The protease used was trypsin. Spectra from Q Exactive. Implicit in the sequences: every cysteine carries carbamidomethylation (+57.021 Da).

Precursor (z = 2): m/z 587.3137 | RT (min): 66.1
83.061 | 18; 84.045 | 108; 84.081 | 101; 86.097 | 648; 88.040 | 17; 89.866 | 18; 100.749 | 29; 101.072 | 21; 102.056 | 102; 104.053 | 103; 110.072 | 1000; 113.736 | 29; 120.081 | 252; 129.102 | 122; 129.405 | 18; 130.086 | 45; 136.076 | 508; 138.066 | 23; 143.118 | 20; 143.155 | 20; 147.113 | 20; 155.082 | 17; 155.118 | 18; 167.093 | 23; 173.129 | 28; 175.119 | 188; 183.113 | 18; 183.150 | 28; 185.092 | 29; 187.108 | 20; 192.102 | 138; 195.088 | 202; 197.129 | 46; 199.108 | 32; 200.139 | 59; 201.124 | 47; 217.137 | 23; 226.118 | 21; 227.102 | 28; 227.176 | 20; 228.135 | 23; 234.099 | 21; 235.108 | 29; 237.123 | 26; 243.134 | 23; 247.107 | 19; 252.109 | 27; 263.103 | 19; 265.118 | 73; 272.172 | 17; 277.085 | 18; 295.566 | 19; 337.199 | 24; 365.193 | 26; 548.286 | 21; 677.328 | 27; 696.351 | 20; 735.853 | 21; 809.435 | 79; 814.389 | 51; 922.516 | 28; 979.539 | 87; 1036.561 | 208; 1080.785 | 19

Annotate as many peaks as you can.
175.12 is y1 | 696.35 is y5 | 809.44 is y6 | 922.52 is y7 | 979.54 is y8 | 1036.56 is y9 | 195.09 is b2 | 252.11 is b3 | 365.19 is b4 | 234.10 is b3-H2O | 167.09 is a2 | 337.20 is a4 | 200.14 is LN-CO internal | 227.18 is IL internal | 228.14 is LN internal | 86.10 is immonium L/I | 104.05 is immonium M | 110.07 is immonium H | 136.08 is immonium Y

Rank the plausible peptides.
HGGILNYMIR
Match confidence: 0.99

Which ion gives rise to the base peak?
m/z 110.072 is identified as immonium H, representing the immonium ion of histidine.